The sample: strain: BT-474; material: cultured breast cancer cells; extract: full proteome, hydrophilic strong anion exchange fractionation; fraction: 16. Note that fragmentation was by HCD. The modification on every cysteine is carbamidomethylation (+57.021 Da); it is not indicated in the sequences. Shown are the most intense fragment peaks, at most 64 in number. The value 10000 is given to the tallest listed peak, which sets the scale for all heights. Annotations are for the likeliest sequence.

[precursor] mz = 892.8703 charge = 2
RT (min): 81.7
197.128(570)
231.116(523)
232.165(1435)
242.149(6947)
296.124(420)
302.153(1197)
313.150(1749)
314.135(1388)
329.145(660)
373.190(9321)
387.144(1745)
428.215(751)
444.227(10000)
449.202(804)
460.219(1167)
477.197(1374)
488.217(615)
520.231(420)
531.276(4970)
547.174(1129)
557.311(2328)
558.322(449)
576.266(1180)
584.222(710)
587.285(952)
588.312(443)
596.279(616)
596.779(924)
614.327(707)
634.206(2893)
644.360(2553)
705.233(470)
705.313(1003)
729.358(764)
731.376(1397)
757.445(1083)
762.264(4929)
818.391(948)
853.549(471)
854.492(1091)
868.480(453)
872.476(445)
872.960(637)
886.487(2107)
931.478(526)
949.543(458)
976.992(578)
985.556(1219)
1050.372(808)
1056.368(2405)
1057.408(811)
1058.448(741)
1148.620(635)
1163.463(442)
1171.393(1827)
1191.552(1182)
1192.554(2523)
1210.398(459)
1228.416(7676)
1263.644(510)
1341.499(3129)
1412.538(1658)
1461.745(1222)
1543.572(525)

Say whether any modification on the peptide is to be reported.
Yes, the peptide is modified: carbamylation on the N-terminus.

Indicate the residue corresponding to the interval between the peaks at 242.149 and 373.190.
The observed gap, 131.041, agrees with the residue mass of methionine (M), 131.040.

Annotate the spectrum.
387.14 [y3+ +HAC]; 547.17 [y4+ +C]; 634.21 [y5+ +S]; 762.26 [y7+ +GA]; 1056.37 [y9+ +YM]; 1171.39 [y10+ +D]; 1228.42 [y11+ +G]; 1341.50 [y12+ +L]; 1412.54 [y13+ +A]; 1543.57 [y14+ +M]; 242.15 [b2+ +[+43.0058]-VV]; 373.19 [b3+ +M]; 444.23 [b4+ +A]; 557.31 [b5+ +L]; 614.33 [b6+ +G]; 729.36 [b7+ +D]; 1210.40 [y11-H2O+]; 231.12 [int VM]; 302.15 [int VMA]; 449.20 [int LGDY]

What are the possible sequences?
1) [+43.0058]-VVMALGDYMGASCHAC [good]

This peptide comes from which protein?
Eukaryotic initiation factor 4A-I (EIF4A1, P60842), residues 119 to 134.

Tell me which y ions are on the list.
y3, y4, y5, y7, y9, y10, y11, y12, y13 and y14.